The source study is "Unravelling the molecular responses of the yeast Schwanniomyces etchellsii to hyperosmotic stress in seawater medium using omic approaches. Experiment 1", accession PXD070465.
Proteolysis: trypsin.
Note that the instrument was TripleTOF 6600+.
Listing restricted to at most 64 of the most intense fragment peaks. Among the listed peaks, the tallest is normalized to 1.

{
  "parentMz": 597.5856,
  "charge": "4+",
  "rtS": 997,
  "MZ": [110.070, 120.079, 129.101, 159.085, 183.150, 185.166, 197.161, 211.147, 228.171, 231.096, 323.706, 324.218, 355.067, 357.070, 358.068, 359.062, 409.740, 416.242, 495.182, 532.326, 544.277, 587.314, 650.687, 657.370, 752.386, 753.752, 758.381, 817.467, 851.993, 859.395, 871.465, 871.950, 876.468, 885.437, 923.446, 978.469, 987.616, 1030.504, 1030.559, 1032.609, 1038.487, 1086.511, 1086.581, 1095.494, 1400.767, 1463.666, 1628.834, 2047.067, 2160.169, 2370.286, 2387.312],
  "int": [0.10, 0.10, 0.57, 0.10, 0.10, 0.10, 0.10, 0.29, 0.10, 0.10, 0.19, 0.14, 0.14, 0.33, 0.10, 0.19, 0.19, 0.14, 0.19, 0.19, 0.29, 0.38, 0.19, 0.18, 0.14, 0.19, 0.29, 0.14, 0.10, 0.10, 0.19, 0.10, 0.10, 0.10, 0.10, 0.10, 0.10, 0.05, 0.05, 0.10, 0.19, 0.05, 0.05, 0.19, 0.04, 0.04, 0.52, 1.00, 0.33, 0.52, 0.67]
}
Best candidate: KVIPAHLLDDKTVYHIQPSGR, 99%
Theoretical neutral mass: 2386.3121 Da
Precursor mass error: +0.5 ppm
Matched intensity: 48%
Bonds covered: 10 of 20
Neutral mass: 2386.313 Da
Stretches of unproven order: A5-H6, D10-H15, Q17-R21
Fragment assignments:
  110.07 imm H
  211.15 b2-17
  228.17 b2
  323.71 b6^2
  532.33 internal PAHLL
  544.28 y5
  650.69 y17^3
  657.37 y6
  753.75 y20^3
  758.38 y13^2
  871.47 y15^2
  987.62 b9
  1628.83 y14
  2047.07 y18
  2160.17 y19
  2387.31 precursor